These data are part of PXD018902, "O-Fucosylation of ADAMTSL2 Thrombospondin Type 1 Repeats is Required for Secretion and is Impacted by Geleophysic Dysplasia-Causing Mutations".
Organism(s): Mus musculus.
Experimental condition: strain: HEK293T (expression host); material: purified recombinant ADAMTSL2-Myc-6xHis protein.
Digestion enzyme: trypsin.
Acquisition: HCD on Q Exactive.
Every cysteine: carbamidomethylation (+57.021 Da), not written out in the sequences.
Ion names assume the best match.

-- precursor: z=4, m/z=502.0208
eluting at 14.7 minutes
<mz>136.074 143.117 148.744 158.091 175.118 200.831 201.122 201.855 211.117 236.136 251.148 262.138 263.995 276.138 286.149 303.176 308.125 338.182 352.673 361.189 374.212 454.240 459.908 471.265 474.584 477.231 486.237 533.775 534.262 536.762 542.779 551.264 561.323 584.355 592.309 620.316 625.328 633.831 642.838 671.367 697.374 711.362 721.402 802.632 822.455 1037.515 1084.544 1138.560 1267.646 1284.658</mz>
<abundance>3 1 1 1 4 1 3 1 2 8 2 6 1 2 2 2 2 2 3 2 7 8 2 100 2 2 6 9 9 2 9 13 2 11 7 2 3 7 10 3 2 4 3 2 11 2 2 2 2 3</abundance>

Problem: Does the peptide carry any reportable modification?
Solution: None to report.

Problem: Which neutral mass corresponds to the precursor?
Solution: A neutral mass of 2004.054 Da follows from (m/z − 1.00728) × 4.

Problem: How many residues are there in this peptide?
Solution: 19 amino acid residues.

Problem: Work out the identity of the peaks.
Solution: [(175.118, "y1+"), (303.176, "y3+"), (374.212, "y4+"), (471.265, "y5+"), (236.136, "y5++"), (584.355, "y6+"), (721.402, "y7+"), (822.455, "y8+"), (561.323, "y11++"), (671.367, "y13++"), (551.264, "b5+"), (276.138, "b5++"), (361.189, "b7++"), (486.237, "b9++"), (1084.544, "b10+"), (542.779, "b10++"), (592.309, "b11++"), (1284.658, "b12+"), (642.838, "b12++"), (711.362, "b13++"), (474.584, "b13+++"), (158.091, "y1-NH3+"), (286.149, "y3-NH3+"), (454.240, "y5-NH3+"), (352.673, "b7-NH3++"), (477.231, "b9-H2O++"), (533.775, "b10-H2O++"), (534.262, "b10-NH3++"), (1267.646, "b12-NH3+"), (633.831, "b12-H2O++"), (201.122, "int. SL"), (251.148, "int. HL"), (308.125, "int. GYS"), (338.182, "int. VTH"), (136.074, "immonium Y")]

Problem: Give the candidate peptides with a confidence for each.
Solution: KGNNHLGYSLVTHIPAGAR (high, 99%)

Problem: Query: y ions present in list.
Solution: y1, y3, y4, y5, y6, y7, y8, y11 and y13.

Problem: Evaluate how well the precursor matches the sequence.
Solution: Calc. m/z 502.0236, error -5.6 ppm.

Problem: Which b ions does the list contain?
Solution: b5, b7, b9, b10, b11, b12 and b13.

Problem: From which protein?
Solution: ADAMTS-like protein 2 (Adamtsl2, Q7TSK7), residues 222 to 240.